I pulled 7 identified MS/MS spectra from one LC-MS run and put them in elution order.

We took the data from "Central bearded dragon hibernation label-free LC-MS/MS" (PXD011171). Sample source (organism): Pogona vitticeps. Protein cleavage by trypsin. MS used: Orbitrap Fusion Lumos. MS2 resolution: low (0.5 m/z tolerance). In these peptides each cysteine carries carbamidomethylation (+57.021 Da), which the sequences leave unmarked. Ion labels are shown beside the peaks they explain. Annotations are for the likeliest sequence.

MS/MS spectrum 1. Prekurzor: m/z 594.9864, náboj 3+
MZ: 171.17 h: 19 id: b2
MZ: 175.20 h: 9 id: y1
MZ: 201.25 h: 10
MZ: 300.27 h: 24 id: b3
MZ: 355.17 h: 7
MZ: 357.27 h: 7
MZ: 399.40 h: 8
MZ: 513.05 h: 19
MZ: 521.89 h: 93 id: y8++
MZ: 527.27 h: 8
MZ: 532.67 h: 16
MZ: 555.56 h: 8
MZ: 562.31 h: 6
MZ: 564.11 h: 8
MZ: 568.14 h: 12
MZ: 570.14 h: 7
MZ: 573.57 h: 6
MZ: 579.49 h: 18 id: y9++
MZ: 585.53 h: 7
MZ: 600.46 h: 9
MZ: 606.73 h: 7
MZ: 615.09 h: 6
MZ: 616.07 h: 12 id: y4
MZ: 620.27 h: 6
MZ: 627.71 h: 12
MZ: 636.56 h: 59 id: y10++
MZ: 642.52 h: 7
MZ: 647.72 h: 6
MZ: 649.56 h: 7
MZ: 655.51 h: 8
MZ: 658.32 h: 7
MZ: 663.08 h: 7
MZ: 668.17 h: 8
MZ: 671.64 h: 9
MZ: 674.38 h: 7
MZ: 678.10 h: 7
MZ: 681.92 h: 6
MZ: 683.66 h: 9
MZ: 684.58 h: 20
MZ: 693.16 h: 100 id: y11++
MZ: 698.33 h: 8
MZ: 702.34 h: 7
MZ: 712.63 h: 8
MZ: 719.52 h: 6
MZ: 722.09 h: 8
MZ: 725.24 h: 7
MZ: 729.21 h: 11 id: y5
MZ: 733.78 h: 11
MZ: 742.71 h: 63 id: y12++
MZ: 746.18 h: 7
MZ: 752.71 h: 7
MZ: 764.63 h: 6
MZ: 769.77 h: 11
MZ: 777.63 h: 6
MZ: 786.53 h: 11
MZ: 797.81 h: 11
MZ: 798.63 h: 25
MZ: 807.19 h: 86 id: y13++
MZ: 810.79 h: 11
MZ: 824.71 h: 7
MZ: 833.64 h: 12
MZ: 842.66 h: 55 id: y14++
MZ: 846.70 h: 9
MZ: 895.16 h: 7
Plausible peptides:
1. VAEVLNDPESIERRR (prob. 99%)
Explained intensity: 54%; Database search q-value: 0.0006; Taxon: Pogona vitticeps

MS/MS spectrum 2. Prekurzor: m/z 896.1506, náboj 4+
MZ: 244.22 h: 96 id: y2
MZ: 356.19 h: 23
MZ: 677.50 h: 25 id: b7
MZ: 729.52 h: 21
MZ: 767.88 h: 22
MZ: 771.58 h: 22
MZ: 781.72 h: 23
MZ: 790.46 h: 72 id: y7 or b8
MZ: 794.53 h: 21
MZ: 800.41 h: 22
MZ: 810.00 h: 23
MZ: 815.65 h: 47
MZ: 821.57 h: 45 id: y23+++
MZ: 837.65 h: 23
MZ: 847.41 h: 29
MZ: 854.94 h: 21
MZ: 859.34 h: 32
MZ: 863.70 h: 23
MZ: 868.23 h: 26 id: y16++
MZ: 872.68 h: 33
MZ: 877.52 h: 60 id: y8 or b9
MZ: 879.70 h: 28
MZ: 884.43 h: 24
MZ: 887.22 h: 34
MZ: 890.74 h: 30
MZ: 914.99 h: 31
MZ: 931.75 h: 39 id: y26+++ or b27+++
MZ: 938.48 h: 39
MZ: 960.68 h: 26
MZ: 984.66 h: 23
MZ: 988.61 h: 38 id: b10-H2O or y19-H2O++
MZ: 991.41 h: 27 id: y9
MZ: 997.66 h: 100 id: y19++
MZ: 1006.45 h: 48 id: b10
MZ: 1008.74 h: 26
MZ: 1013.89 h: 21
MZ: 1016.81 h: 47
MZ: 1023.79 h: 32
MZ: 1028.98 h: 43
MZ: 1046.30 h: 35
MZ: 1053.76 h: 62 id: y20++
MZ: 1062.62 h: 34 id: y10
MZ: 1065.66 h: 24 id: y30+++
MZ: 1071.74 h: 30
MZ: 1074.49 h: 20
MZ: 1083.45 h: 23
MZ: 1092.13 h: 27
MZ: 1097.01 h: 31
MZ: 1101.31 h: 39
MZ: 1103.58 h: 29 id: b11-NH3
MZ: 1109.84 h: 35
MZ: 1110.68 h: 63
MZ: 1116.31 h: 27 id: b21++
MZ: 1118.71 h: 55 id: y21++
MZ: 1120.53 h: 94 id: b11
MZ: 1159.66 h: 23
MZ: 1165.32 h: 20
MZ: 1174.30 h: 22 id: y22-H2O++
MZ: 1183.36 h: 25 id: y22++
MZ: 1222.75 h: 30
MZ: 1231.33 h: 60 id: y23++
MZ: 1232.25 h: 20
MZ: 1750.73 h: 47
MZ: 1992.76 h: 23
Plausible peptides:
1. STAKSSDISENPEELGSDRINSSDANSGDCVDPK (prob. 99%)
Explained intensity: 45%; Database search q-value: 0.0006; Taxon: Pogona vitticeps

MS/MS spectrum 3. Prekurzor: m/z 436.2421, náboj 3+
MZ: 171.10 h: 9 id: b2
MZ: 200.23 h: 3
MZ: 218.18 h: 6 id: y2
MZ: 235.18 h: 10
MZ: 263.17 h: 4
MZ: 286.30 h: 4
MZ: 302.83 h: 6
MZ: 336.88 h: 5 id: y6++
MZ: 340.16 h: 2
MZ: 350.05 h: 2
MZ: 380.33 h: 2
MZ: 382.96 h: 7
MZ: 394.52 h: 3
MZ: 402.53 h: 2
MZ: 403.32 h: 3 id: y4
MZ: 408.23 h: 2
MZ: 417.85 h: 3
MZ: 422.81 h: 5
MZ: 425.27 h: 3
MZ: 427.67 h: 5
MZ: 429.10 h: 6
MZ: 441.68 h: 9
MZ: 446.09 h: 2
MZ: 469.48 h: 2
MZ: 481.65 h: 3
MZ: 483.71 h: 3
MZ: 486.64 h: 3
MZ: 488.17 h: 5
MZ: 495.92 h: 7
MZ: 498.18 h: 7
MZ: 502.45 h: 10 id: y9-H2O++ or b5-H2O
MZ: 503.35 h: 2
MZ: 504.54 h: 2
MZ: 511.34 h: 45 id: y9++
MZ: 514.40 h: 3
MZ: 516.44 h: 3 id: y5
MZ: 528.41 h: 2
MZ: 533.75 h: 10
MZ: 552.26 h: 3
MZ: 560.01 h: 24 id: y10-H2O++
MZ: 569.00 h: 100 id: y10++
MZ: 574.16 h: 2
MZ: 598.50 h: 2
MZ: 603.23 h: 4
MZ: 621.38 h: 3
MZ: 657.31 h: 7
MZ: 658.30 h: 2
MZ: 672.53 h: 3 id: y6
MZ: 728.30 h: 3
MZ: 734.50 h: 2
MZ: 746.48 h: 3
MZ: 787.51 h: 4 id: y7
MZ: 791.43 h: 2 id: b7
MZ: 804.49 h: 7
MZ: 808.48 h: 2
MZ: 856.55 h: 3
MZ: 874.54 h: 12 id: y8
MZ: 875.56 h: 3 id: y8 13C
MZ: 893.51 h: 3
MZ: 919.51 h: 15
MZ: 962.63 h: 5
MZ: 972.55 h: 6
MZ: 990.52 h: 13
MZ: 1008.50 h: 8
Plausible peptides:
1. GLDFSDRIGKAK (prob. 99%)
Explained intensity: 51%; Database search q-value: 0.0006; Taxon: Pogona vitticeps

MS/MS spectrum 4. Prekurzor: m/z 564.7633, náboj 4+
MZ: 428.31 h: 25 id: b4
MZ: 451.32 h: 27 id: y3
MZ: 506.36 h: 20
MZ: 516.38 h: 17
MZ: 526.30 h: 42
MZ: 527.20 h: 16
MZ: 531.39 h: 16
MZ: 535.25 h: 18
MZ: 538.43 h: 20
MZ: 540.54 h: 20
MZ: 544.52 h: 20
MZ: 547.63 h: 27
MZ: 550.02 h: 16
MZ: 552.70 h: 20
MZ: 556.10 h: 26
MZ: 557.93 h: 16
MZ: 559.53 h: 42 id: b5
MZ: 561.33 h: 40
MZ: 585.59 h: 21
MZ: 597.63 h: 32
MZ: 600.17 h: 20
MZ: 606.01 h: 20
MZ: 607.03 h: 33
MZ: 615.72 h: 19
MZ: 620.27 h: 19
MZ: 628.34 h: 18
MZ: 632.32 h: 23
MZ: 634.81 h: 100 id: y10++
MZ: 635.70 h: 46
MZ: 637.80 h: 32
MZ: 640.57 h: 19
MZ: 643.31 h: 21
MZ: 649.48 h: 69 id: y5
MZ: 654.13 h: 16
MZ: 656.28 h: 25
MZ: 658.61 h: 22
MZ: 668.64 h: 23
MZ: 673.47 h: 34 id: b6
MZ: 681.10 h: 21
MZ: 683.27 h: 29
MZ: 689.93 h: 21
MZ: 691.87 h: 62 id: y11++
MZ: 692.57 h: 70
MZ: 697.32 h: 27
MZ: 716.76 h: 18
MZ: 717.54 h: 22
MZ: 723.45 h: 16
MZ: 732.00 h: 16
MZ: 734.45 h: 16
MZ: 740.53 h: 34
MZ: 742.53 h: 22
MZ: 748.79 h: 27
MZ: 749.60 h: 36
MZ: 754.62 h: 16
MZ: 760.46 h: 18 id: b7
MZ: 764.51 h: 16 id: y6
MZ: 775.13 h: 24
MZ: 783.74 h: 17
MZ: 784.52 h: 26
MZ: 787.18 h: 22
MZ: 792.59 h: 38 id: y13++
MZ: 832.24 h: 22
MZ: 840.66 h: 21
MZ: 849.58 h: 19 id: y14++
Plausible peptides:
1. AKIDMNSNNGCMRDPTLYR (prob. 99%)
Explained intensity: 26%; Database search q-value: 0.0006; Taxon: Pogona vitticeps

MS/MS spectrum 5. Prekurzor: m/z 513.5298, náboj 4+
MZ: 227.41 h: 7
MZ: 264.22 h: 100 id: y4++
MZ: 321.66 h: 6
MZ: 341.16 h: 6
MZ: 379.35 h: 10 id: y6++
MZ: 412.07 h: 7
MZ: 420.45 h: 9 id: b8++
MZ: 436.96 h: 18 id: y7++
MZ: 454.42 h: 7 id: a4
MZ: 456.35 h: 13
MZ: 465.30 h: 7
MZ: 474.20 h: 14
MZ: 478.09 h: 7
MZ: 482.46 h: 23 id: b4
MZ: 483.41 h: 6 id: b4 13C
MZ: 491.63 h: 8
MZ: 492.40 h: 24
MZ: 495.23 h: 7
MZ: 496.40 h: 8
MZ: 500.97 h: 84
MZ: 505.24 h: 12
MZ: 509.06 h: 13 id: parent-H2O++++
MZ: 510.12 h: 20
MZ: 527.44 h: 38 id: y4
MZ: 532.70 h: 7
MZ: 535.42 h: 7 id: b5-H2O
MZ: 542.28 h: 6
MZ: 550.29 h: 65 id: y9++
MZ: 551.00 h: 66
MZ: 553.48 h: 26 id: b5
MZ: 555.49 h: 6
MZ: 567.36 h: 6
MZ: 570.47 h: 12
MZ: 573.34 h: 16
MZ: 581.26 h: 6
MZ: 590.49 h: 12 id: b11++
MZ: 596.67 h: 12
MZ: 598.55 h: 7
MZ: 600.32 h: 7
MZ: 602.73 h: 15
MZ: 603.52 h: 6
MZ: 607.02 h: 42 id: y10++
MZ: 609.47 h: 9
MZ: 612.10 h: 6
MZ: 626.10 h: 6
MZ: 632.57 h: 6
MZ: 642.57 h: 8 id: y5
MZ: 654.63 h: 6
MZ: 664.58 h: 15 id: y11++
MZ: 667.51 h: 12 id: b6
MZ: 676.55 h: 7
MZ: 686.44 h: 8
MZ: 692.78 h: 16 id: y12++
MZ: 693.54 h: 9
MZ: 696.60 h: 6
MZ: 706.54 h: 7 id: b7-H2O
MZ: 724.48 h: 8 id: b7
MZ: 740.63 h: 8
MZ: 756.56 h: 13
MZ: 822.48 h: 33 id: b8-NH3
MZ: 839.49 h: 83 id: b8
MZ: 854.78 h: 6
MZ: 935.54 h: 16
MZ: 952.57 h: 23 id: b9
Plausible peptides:
1. VRILANGDIVQDDDPRVR (prob. 99%)
Explained intensity: 53%; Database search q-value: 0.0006; Taxon: Pogona vitticeps

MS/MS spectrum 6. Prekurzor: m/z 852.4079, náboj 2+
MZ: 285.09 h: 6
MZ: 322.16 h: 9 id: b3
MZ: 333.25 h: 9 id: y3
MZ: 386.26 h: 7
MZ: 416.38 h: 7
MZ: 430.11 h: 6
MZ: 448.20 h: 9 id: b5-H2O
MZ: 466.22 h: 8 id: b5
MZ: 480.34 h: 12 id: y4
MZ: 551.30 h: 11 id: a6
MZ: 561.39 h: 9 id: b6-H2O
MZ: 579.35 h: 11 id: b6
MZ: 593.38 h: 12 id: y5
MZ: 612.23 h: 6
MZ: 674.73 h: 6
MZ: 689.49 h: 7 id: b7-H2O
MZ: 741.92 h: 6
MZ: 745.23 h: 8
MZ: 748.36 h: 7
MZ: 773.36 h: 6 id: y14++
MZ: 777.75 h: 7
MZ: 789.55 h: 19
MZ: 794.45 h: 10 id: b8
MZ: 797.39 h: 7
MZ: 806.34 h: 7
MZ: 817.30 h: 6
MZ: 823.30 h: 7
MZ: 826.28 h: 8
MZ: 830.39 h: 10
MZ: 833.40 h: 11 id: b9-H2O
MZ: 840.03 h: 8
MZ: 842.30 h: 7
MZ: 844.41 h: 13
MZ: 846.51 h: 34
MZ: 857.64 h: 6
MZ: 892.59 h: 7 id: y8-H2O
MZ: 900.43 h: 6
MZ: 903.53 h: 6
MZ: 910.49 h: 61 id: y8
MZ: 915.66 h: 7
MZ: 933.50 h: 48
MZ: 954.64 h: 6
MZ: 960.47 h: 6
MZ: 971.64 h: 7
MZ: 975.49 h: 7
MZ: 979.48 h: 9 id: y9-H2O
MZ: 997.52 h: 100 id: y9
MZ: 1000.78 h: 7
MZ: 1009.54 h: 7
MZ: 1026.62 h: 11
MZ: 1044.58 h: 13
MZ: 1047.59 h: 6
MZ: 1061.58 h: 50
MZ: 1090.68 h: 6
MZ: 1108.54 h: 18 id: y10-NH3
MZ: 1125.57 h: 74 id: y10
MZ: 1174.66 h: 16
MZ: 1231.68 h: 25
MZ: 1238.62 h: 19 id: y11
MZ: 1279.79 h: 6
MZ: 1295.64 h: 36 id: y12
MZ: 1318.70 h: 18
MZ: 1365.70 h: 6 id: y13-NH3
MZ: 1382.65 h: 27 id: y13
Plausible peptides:
1. SAYSGLQSGPYLM[Oxidation]SAR (prob. 99%)
Explained intensity: 51%; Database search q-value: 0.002; Taxon: Pogona vitticeps

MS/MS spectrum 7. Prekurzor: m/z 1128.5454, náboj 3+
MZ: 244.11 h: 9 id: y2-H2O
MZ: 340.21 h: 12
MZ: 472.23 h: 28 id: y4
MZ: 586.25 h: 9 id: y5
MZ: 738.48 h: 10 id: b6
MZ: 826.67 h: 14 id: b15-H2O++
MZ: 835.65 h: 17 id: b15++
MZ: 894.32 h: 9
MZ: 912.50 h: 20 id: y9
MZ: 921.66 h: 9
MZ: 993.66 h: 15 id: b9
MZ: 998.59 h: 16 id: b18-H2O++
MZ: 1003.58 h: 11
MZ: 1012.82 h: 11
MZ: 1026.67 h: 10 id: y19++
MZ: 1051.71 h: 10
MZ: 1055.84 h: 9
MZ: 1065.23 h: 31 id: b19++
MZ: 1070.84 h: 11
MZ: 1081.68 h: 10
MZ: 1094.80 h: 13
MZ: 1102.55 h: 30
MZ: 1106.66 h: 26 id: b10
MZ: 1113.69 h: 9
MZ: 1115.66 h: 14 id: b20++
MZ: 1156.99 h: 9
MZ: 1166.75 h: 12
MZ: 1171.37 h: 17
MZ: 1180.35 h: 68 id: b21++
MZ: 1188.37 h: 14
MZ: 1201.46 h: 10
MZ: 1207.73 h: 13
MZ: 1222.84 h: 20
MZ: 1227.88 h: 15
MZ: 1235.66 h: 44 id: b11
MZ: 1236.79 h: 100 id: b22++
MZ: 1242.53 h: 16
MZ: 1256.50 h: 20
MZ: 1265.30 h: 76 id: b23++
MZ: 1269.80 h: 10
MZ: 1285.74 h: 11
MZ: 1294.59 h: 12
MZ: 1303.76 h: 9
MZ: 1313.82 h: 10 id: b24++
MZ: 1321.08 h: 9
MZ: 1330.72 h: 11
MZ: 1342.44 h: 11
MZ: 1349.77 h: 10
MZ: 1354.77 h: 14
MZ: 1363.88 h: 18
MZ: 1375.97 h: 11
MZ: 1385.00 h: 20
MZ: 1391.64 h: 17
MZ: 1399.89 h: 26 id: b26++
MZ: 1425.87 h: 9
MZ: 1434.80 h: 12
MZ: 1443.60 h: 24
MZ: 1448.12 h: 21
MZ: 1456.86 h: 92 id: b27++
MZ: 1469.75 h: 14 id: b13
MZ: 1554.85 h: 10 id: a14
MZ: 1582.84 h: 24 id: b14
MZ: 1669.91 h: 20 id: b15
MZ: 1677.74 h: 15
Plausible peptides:
1. FSRFTVSPALEPHLSPSCDTELGPTANPIEN (prob. 99%)
Explained intensity: 57%; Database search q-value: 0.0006; Taxon: Pogona vitticeps